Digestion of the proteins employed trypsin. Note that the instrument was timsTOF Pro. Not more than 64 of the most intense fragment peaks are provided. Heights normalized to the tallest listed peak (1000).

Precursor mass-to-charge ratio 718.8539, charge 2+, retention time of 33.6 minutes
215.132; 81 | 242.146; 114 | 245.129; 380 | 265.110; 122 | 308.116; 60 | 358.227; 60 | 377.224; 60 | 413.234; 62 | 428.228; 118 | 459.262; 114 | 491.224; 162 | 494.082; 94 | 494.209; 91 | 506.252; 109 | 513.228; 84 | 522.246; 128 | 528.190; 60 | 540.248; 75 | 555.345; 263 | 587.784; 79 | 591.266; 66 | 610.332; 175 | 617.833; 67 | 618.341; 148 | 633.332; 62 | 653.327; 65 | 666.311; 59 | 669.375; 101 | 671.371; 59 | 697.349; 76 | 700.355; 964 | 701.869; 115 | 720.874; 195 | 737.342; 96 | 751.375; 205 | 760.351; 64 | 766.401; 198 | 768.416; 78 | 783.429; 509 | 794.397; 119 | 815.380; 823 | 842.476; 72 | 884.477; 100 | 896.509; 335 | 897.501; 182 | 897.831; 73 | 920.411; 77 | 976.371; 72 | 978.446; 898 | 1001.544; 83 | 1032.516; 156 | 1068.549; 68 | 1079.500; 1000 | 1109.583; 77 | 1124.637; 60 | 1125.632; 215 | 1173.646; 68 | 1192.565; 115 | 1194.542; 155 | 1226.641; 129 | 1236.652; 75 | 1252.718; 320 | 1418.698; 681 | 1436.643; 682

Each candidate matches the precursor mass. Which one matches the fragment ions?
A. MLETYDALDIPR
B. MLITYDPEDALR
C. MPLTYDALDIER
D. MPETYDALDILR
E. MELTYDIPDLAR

B
How many b and y ions does each candidate match? 3 for A, 10 for B, 1 for C, 1 for D and 1 for E.

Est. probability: 99%
Marked peaks: 245.129 b2+ | 459.262 b4+ | 540.248 y9++ | 587.784 y10-H2O++ | 653.327 y11++ | 700.355 y6+ | 737.342 b6+ | 815.380 y7+ | 978.446 y8+ | 1079.500 y9+ | 1192.565 y10+